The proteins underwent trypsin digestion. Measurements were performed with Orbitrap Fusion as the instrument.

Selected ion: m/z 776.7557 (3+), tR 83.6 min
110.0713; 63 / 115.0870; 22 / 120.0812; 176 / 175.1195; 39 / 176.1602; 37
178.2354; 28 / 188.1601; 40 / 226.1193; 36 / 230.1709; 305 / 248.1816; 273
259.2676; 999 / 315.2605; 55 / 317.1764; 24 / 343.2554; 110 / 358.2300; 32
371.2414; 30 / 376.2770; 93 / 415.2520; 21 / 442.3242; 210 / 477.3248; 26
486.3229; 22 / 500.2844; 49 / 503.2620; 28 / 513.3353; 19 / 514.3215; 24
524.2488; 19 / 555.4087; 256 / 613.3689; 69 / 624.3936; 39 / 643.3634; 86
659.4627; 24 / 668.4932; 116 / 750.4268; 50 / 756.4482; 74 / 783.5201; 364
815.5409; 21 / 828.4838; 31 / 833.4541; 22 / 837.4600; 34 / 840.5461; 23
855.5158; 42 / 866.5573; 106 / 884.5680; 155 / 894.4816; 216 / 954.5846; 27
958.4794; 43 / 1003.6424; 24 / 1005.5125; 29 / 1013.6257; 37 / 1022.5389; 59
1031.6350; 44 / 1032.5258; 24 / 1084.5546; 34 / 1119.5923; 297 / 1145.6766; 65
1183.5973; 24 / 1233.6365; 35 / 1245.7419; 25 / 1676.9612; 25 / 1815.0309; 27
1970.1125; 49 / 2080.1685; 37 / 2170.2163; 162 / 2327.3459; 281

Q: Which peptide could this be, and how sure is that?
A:
1. [TMT6plex]-IVILDTFNPQGSHLEIM[Oxidation]R (99%)

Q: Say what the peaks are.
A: 110.0713 is immonium H, 120.0812 is immonium F, 175.1195 is y1, 230.1709 is cleaved tag, 315.2605 is a1, 343.2554 is b1, 371.2414 is y3-CH4SO, 442.3242 is b2, 500.2844 is y4-CH4SO, 555.4087 is b3, 613.3689 is y5-CH4SO, 668.4932 is b4, 750.4268 is y6-CH4SO, 783.5201 is b5, 837.4600 is y7-CH4SO, 866.5573 is b6-H2O, 884.5680 is b6, 894.4816 is y8-CH4SO, 958.4794 is y8, 1003.6424 is a7, 1013.6257 is b7-H2O, 1022.5389 is y9-CH4SO, 1031.6350 is b7, 1119.5923 is y10-CH4SO, 1145.6766 is b8, 1183.5973 is y10, 1233.6365 is y11-CH4SO